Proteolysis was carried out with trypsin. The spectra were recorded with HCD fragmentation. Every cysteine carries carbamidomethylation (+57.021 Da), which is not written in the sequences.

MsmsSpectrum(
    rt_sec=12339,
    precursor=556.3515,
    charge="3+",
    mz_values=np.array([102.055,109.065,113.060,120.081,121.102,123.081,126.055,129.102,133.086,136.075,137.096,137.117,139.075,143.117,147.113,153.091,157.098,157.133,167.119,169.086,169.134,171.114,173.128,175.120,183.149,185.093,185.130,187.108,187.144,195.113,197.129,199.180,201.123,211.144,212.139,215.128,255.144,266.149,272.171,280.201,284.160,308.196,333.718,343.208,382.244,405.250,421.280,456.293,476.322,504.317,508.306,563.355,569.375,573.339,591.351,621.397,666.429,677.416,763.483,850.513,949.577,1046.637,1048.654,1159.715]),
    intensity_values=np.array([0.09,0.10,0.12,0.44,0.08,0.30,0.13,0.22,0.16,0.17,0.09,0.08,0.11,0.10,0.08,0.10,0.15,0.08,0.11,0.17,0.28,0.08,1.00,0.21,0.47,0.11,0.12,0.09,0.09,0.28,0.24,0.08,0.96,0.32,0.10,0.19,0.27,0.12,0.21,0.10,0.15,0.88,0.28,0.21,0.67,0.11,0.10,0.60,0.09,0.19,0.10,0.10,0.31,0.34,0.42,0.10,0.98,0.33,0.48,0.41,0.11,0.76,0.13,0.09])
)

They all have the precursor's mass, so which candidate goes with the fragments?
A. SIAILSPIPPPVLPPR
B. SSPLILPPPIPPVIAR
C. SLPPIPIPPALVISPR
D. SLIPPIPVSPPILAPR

D. The b and y ions that match come to 3 for A, 1 for B, 6 for C and 16 for D.

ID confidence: 99%
Fragment annotation: 173.13 a2, 666.43 y6, 201.12 b2, 308.20 int(IPP), 1046.64 y10, 382.24 y7^2, 456.29 y4, 763.48 y7, 183.15 int(IP-CO), 591.35 int(PPIPVS), 850.51 y8, 677.42 y13^2, 211.14 int(IP), 569.38 y5, 195.11 int(PP), 333.72 y6^2, 169.13 int(PV-CO), 255.14 y2-NH3, 197.13 int(PV), 272.17 y2, 343.21 y3, 175.12 y1, 504.32 int(PPIPV), 284.16 int(PVS), 157.10 int(SP-CO), 185.13 int(LA), 266.15 int(PVS-H2O), 185.09 int(SP), 167.12 int(PP-CO), 405.25 int(PPIP), 949.58 y9, 421.28 int(LIPP), 621.40 b6, 187.11 int(VS), 1159.72 y11, 157.13 int(LA-CO)